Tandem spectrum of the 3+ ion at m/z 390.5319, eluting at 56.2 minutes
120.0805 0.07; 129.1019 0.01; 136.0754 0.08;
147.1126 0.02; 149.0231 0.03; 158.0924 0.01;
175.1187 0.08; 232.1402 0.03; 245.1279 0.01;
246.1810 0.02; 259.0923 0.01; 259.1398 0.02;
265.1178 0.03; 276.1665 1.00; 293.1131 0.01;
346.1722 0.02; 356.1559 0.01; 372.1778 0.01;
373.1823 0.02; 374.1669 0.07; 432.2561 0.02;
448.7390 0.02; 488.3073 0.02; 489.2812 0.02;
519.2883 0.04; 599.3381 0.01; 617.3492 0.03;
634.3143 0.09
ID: SWRPPQAGDR - tentative, 60%
Measured neutral mass: 1168.574 Da
Marked peaks:
  175.12 y1
  448.74 y8++
  158.09 y1-NH3
  265.12 y5-NH3++

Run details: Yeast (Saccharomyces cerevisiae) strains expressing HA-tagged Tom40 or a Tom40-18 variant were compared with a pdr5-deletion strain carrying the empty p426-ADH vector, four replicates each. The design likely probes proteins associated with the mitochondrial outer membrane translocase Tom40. Sample details: organism: Saccharomyces cerevisiae. Protein cleavage by trypsin. Fragmentation method: HCD.